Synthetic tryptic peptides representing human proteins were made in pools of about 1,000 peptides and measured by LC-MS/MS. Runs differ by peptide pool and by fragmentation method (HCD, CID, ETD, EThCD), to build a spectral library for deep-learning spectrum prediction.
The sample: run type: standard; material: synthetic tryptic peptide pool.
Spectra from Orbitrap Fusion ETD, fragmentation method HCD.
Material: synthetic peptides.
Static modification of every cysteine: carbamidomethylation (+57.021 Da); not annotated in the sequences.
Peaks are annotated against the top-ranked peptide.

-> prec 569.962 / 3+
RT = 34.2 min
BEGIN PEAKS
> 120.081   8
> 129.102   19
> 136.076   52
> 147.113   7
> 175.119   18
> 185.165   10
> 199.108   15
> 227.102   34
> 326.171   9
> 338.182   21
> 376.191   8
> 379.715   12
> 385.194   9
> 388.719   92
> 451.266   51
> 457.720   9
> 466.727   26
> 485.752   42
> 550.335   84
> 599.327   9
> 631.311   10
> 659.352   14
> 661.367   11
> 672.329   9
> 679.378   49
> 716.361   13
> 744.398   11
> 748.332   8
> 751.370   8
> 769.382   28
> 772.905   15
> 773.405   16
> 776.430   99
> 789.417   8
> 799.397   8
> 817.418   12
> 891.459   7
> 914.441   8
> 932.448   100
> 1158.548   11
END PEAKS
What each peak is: 175.12 = y1, 338.18 = y2, 451.27 = y3, 550.34 = y4, 679.38 = y5, 776.43 = y6, 388.72 = y6 2+, 891.46 = y7, 772.91 = y13 2+, 659.35 = b5, 817.42 = b7, 932.45 = b8, 466.73 = b8 2+, 1158.55 = b10, 661.37 = y5-H2O, 379.72 = y6-H2O 2+, 914.44 = b8-H2O, 457.72 = b8-H2O 2+, 789.42 = a7, 199.11 = internal PE-CO, 227.10 = internal PE, 326.17 = internal PEV, 136.08 = Imm-Y, 773.41 = y13 2+ 13C
Best hit: YPRLEGTDPEVLYR
Match confidence: 99%
Mods: none
Share of listed intensity explained: 79%
Bond coverage: 9 of 13
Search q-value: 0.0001
Measured neutral mass: 1706.864 Da